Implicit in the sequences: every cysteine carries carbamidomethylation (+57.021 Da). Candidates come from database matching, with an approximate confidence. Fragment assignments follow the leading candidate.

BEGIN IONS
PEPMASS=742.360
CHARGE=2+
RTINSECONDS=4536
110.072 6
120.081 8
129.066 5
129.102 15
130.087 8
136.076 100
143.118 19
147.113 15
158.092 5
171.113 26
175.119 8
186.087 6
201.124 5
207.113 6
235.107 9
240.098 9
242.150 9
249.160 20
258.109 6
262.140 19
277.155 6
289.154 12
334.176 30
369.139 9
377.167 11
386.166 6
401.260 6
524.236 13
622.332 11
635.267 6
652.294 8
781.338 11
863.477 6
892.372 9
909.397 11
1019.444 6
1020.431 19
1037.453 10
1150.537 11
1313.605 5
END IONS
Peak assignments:
147.11,y1
262.14,y2
377.17,y3
524.24,y4
652.29,y5
781.34,y6
909.40,y7
1037.45,y8
1150.54,y9
1313.61,y10
171.11,b2
334.18,b3
129.10,y1-H2O
130.09,y1-NH3
635.27,y5-NH3
892.37,y7-NH3
1019.44,y8-H2O
1020.43,y8-NH3
143.12,a2
207.11,int(AY-CO)
235.11,int(AY)
240.10,int(QE-H2O)
242.15,int(LQ)
249.16,int(YL-CO)
258.11,int(QE)
277.16,int(YL)
386.17,int(QQE)
120.08,immonium F
136.08,immonium Y
Top candidate: VAYLQQEQFDDK
Estimated confidence: very strong
Lower-ranked matches: none found
Modified residues: none; Intensity explained: 84%; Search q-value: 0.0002; Protein's organism: Caenorhabditis elegans; Precursor neutral mass: 1482.705 Da

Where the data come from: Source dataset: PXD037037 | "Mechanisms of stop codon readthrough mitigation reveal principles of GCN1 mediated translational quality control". The study covers Caenorhabditis elegans and Homo sapiens. The peptides result from digestion with trypsin. Precursors were fragmented using HCD; instrument: Q Exactive HF.